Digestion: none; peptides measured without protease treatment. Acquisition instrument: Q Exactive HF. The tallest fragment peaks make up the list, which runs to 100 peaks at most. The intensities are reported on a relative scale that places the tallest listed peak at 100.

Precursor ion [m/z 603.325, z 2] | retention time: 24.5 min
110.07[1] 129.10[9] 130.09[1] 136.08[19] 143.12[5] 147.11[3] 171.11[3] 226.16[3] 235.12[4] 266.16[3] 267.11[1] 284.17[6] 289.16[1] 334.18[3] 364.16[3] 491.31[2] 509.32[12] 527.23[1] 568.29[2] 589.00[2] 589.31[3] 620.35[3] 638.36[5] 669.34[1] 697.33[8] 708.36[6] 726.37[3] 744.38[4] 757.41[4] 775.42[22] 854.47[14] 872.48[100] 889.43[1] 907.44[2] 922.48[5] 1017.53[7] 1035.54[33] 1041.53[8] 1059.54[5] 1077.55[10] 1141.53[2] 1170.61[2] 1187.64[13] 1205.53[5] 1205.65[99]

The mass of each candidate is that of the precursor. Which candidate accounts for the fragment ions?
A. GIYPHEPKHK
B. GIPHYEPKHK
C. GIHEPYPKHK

GIYPHEPKHK, labeled A.

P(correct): 99%
Interpreted peaks:
y(1): 147.11
y(2): 284.17
y(4): 509.32
y(5): 638.36
y(6): 775.42
y(7): 872.48
y(8): 1035.54
b(2): 171.11
b(3): 334.18
b(5): 568.29
b(6): 697.33
b(8): 922.48
b(9): 1059.54
y(1)-H2O: 129.10
y(1)-NH3: 130.09
y(2)-H2O: 266.16
y(4)-H2O: 491.31
y(5)-H2O: 620.35
y(6)-H2O: 757.41
y(7)-H2O: 854.47
y(8)-H2O: 1017.53
b(9)-H2O: 1041.53
a(2): 143.12
a(6): 669.34
parent: 1205.65
internal PK: 226.16
internal PH: 235.12
internal HE: 267.11
internal PHE: 364.16
internal YPHE: 527.23
internal PHEPK: 589.31
internal PHEPKH: 726.37
H immonium: 110.07
Y immonium: 136.08